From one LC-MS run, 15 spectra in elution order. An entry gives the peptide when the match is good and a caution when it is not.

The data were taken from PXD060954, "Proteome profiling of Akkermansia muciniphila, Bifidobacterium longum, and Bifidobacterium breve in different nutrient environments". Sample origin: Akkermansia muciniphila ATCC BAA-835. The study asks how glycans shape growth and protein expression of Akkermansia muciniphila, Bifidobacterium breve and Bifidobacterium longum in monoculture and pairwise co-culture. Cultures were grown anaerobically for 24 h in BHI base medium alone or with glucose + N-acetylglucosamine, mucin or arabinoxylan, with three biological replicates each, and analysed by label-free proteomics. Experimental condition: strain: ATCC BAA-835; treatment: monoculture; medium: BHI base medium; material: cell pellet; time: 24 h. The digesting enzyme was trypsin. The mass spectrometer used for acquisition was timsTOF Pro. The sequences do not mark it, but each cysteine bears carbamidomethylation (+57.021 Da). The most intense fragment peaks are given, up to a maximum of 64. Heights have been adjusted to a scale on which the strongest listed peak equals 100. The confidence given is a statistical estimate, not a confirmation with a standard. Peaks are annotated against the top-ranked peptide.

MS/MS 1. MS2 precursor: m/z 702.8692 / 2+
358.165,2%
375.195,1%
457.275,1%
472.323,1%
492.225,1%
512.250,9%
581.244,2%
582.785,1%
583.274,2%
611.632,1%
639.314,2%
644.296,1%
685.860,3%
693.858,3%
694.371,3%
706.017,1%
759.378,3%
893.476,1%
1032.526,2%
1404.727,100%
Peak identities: 358.165: y3-NH3, 375.195: y3, 512.250: y4, 693.858: parent-H2O^2, 694.371: parent-NH3^2, 759.378: y6-H2O, 893.476: b8, 1404.727: parent
Proposed peptide: KIASVEQHHEAR [60%]

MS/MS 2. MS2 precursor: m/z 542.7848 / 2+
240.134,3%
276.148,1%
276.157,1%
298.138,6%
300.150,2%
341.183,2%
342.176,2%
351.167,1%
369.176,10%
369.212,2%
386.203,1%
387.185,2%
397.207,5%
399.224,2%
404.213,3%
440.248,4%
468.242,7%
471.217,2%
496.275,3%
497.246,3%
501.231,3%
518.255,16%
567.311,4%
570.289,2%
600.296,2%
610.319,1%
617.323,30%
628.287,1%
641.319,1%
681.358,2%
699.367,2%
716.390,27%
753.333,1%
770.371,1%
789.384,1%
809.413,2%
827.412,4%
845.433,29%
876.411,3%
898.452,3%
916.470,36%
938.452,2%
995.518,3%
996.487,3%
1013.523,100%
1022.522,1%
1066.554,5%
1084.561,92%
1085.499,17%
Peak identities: 240.134: b3, 276.157: y2, 298.138: int. PAE, 341.183: a4, 342.176: int. VNQ, 351.167: b4-H2O, 369.176: b4, 386.203: y3-H2O, 387.185: y3-NH3, 397.207: int. PAEV, 399.224: int. AEVV, 404.213: y3, 440.248: a5, 468.242: b5, 471.217: int. VNQE, 496.275: int. PAEVV, 501.231: y4-NH3, 518.255: y4, 567.311: b6, 600.296: y5-NH3, 610.319: int. PAEVVN, 617.323: y5, 681.358: b7, 699.367: y6-NH3, 716.390: y6, 809.413: b8, 845.433: y7, 898.452: y8-H2O, 916.470: y8, 938.452: b9, 995.518: y9-H2O, 996.487: y9-NH3, 1013.523: y9, 1084.561: parent
Proposed peptide: APAEVVNQEK [99%]
Precursor error: -0.9 ppm; Bond coverage: 9 of 9; Order not shown by the fragments: none

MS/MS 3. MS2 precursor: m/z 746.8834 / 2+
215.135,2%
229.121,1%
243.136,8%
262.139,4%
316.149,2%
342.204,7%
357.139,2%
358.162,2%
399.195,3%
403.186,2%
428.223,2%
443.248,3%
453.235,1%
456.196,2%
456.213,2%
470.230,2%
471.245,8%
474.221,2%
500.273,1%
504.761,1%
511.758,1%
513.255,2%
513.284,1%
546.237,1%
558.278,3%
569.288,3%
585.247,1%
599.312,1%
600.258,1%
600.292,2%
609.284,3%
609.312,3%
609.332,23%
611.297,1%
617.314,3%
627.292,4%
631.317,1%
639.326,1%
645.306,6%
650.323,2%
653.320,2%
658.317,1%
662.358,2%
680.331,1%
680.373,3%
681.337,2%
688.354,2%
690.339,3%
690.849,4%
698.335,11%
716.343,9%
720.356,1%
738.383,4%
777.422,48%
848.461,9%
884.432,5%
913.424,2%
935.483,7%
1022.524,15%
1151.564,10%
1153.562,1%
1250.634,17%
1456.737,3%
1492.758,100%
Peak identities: 215.135: a2, 243.136: b2, 262.139: y2, 316.149: int. VES, 342.204: b3, 358.162: int. EVE, 399.195: y3, 443.248: a4, 453.235: b4-H2O, 471.245: b4, 511.758: y10^2, 558.278: b5, 609.332: y5, 617.314: y12-NH3^2, 627.292: b6-H2O, 631.317: int. PAPLHD, 645.306: b6, 662.358: y6-H2O, 680.373: y6, 681.337: y13-H2O^2, 690.339: y13^2, 698.335: b7-H2O, 716.343: b7, 777.422: y7, 848.461: y8, 884.432: b9, 935.483: y9, 1022.524: y10, 1151.564: y11, 1250.634: y12, 1492.758: parent
Proposed peptide: LEVESSAPAPLHDK [99%]
Precursor error: -3.1 ppm; Bond coverage: 11 of 13; Order not shown by the fragments: P10-L11, D13-K14

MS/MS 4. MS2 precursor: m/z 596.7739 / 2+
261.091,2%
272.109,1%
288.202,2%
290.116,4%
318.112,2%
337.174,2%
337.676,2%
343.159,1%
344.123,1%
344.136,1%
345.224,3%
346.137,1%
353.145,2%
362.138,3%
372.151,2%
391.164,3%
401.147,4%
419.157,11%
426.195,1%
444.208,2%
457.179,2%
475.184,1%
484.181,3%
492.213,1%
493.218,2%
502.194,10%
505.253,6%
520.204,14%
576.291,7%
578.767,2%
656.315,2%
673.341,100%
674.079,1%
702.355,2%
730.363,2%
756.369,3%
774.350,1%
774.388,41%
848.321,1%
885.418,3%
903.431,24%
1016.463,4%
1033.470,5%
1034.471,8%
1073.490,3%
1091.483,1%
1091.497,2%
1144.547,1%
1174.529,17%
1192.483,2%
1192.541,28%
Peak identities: 261.091: int. ME, 272.109: b3-H2O, 288.202: y2, 290.116: b3, 318.112: int. GME, 337.174: y6^2, 344.123: int. MET-H2O, 345.224: y3, 362.138: int. MET, 391.164: a4, 401.147: b4-H2O, 419.157: b4, 492.213: a5, 502.194: b5-H2O, 505.253: y4, 520.204: b5, 576.291: y5, 656.315: y6-NH3, 673.341: y6, 774.388: y7, 848.321: b8, 885.418: y8-H2O, 903.431: y8, 1016.463: y9-H2O, 1034.471: y9, 1073.490: y10-H2O, 1091.497: y10, 1192.541: parent
Proposed peptide: TGMETPACGLR [99%]
Precursor error: -3.7 ppm; Bond coverage: 9 of 10; Order not shown by the fragments: L10-R11

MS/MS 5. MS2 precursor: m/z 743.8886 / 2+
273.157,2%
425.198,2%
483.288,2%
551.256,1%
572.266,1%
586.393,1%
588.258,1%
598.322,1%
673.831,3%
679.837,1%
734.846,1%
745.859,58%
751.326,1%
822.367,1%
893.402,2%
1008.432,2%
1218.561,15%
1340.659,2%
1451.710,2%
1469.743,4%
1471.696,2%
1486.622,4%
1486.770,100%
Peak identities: 572.266: b5, 586.393: y5, 679.837: y12^2, 1340.659: b12, 1486.770: parent
Proposed peptide: KQEADEAENIIVK [90%]
Precursor error: -3.3 ppm; Bond coverage: 4 of 12; Order not shown by the fragments: Q2-D5, E6-E8, N9-V12

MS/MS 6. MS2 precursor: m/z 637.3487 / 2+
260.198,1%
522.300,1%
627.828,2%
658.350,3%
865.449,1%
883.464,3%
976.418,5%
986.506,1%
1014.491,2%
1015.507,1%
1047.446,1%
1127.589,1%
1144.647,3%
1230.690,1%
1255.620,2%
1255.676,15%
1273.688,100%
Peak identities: 260.198: y2, 522.300: y10^2, 658.350: b6, 865.449: b9-H2O, 883.464: b9, 986.506: a10, 1014.491: b10, 1127.589: b11, 1144.647: y11, 1273.688: parent
Proposed peptide: ETGTIRPGAMLK [90%]
Precursor error: -2.5 ppm; Bond coverage: 6 of 11; Order not shown by the fragments: G3-R6, P7-A9

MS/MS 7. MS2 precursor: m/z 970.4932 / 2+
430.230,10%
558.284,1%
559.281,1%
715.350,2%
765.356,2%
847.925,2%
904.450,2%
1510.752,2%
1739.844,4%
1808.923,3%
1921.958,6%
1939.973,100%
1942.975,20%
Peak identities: 430.230: y4, 558.284: y5, 765.356: y14^2, 847.925: b16^2, 904.450: b17^2, 1510.752: b14, 1739.844: y16, 1939.973: parent
Proposed peptide: LSPLHHIMSHASAQPSLN [90%]
Precursor error: -0.8 ppm; Bond coverage: 6 of 17; Order not shown by the fragments: L1-S2, P3-L4, H5-A13, P15-S16

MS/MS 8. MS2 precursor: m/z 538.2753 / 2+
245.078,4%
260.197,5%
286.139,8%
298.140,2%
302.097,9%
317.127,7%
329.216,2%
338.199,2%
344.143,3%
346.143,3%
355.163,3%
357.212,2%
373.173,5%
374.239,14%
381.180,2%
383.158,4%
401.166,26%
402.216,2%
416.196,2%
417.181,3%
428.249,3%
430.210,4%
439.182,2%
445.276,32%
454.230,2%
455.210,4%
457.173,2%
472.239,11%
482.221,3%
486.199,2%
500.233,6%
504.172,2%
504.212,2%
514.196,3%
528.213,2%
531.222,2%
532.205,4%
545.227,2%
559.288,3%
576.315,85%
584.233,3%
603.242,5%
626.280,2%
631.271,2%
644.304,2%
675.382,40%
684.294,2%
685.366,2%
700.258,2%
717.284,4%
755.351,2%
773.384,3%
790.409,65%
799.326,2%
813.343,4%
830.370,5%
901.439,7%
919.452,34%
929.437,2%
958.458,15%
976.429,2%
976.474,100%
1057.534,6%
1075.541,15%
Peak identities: 245.078: int. ED, 260.197: y2, 286.139: b3, 302.097: int. GED, 317.127: int. MAN, 338.199: y6^2, 344.143: int. EDV, 346.143: int. DVM, 357.212: y3-NH3, 373.173: a4, 374.239: y3, 383.158: b4-H2O, 401.166: b4, 416.196: int. VMAN, 417.181: int. DVMA, 428.249: y4-NH3, 430.210: int. MANL, 445.276: y4, 472.239: a5, 482.221: b5-H2O, 500.233: b5, 559.288: y5-NH3, 576.315: y5, 631.271: b6, 675.382: y6, 684.294: b7-H2O, 773.384: y7-NH3, 790.409: y7, 799.326: b8-NH3, 901.439: y8-H2O, 919.452: y8, 929.437: b9, 958.458: y9-H2O, 976.474: y9, 1075.541: parent
Proposed peptide: VGEDVMANLK [99%]
Precursor error: -1.8 ppm; Bond coverage: 9 of 9; Order not shown by the fragments: none

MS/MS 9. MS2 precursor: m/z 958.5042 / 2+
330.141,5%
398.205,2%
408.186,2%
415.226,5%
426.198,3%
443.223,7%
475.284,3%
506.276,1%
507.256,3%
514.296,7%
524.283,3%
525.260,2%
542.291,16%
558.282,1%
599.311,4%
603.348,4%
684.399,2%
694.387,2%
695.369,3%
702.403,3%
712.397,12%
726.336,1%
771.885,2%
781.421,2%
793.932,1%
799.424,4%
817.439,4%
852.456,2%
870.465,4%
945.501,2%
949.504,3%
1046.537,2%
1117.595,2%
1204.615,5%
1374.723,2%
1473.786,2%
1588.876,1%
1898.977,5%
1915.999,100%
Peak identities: 330.141: b4, 415.226: a5, 426.198: b5-NH3, 443.223: b5, 475.284: y4, 514.296: a6, 524.283: b6-H2O, 525.260: b6-NH3, 542.291: b6, 599.311: b7, 603.348: y5, 684.399: y6-H2O, 694.387: b8-H2O, 695.369: b8-NH3, 702.403: y6, 712.397: b8, 781.421: b9-H2O, 793.932: y15^2, 799.424: b9, 817.439: y7, 852.456: b10-H2O, 870.465: b10, 945.501: y8, 949.504: parent-H2O^2, 1046.537: y9, 1117.595: y10, 1204.615: y11, 1374.723: y13, 1473.786: y14, 1915.999: parent
Proposed peptide: GSGQIVGLSATQDVQTVQK [99%]
Precursor error: -3.8 ppm; Bond coverage: 12 of 18; Order not shown by the fragments: G1-Q4, T16-K19

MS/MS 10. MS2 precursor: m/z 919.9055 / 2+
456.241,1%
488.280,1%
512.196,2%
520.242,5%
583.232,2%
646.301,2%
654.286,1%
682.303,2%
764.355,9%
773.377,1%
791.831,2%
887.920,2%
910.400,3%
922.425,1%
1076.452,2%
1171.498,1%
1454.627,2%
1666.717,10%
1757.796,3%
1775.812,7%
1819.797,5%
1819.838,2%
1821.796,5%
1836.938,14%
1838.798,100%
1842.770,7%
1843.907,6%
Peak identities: 456.241: y4-CH4SO, 520.242: y4, 654.286: y10^2, 764.355: y6, 1454.627: y11, 1666.717: y13, 1838.798: parent
Proposed peptide: ATPDFHYQDPFPM[Oxidation]EK [90%]
Precursor error: -0.9 ppm; Bond coverage: 5 of 14; Order not shown by the fragments: A1-T2, P3-D4, H6-D9, P10-F11, P12-K15

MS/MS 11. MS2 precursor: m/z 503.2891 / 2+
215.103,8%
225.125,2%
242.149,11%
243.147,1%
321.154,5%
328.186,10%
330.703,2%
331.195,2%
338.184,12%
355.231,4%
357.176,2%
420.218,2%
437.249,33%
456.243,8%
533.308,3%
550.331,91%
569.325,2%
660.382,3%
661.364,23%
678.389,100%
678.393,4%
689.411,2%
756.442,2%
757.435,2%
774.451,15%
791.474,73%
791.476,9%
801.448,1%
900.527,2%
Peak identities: 215.103: b2, 242.149: int. LQ, 321.154: y2-NH3, 328.186: b3, 338.184: y2, 355.231: int. LQI, 420.218: y3-NH3, 437.249: y3, 456.243: b4, 533.308: y4-NH3, 550.331: y4, 569.325: b5, 661.364: y5-NH3, 678.393: y5, 774.451: y6-NH3, 791.476: y6
Proposed peptide: DVLQIVYR [99%]
Precursor error: -1.8 ppm; Bond coverage: 5 of 7; Order not shown by the fragments: D1-V2, Y7-R8

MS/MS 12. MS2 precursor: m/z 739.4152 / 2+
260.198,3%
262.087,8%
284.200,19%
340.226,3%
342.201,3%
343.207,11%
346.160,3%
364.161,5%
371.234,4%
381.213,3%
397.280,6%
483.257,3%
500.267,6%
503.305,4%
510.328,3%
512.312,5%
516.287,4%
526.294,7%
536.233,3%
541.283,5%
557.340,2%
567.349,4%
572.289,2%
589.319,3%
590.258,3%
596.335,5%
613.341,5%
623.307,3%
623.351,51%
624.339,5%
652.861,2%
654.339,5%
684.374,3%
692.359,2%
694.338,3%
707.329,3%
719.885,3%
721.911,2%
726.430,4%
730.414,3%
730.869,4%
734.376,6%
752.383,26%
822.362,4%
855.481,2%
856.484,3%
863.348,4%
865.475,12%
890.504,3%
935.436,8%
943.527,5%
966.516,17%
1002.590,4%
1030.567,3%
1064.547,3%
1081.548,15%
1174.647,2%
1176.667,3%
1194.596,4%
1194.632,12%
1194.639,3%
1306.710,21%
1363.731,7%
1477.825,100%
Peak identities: 260.198: y2, 284.200: b3, 342.201: int. LID, 364.161: int. EPH, 371.234: y3-H2O, 397.280: b4, 512.312: b5, 526.294: y4, 541.283: y9^2, 589.319: y10-NH3^2, 623.351: y5, 726.430: b7, 730.414: parent-H2O^2, 734.376: y6-H2O, 752.383: y6, 855.481: b8, 865.475: y7, 966.516: y8, 1081.548: y9, 1194.639: y10, 1477.825: parent
Proposed peptide: IGLIDTLEPHELK [99%]
Precursor error: -2.0 ppm; Bond coverage: 8 of 12; Order not shown by the fragments: I1-L3, H10-E11, L12-K13

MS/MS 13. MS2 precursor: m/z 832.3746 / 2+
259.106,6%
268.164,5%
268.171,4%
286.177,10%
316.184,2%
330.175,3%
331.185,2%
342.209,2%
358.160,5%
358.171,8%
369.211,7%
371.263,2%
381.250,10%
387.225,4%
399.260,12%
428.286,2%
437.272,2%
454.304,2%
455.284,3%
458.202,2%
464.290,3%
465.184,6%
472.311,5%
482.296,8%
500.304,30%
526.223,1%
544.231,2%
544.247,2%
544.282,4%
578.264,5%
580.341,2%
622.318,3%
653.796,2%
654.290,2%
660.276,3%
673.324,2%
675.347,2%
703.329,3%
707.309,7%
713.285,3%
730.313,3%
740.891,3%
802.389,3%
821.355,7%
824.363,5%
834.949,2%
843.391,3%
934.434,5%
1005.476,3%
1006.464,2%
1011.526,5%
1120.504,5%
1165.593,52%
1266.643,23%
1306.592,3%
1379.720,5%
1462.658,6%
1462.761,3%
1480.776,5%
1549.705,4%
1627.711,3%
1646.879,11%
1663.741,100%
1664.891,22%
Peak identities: 259.106: b3, 330.175: a4, 358.171: b4, 465.184: y4, 544.247: b5, 578.264: y5, 653.796: y11^2, 703.329: y12^2, 707.309: y6, 713.285: b7-NH3, 730.313: b7, 821.355: y7, 843.391: b8, 934.434: y8, 1005.476: y9, 1120.504: y10, 1306.592: y11, 1462.658: y13, 1549.705: y14, 1663.741: parent
Proposed peptide: NSGVWDALNELGDHH [99%]
Precursor error: -2.4 ppm; Bond coverage: 11 of 14; Order not shown by the fragments: G12-H15
Likely interfering peptide: AITITPGPIQEGPWGK [z=2] - 286.177: b3, 399.260: b4, 500.304: b5, 1011.526: y9, 1165.593: y11, 1266.643: y12, 1480.776: y14

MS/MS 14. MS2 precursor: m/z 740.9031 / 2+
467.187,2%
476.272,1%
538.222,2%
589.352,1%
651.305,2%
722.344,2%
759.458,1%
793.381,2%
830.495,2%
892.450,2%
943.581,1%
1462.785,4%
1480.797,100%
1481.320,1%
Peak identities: 467.187: b4, 476.272: y4, 538.222: b5, 589.352: y5, 651.305: b6, 722.344: b7, 759.458: y7, 793.381: b8, 830.495: y8, 892.450: b9, 943.581: y9, 1480.797: parent
Proposed peptide: HAEEALAAVLESIK [90%]
Precursor error: -1.1 ppm; Bond coverage: 7 of 13; Order not shown by the fragments: H1-E4, E11-K14

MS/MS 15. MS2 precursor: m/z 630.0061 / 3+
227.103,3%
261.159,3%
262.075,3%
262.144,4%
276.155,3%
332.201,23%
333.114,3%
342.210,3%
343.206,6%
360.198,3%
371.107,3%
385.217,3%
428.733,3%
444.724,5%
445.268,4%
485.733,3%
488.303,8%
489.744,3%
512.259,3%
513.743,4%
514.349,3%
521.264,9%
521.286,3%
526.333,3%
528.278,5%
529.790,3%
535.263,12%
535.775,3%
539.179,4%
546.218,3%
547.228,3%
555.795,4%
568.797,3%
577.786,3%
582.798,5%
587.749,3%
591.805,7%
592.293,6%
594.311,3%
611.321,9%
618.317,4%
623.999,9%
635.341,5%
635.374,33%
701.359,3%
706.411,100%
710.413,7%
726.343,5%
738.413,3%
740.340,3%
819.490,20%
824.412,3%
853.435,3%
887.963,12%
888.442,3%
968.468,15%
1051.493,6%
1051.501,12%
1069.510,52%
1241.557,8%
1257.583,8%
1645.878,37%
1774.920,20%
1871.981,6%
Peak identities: 261.159: int. FL, 262.144: y2, 488.303: y4, 528.278: b4, 535.263: b9^2, 582.798: b10-H2O^2, 591.805: b10^2, 618.317: b11-H2O^2, 623.999: parent-H2O^3, 635.374: y5, 706.411: y6, 738.413: b6, 819.490: y7, 853.435: b7, 887.963: y15^2, 968.468: b8, 1051.501: b9-H2O, 1069.510: b9, 1645.878: y14, 1774.920: y15
Proposed peptide: LEERPIDDTIAFLIDK [99%]
Precursor error: -1.3 ppm; Bond coverage: 11 of 15; Order not shown by the fragments: E3-R4, P5-I6, D15-K16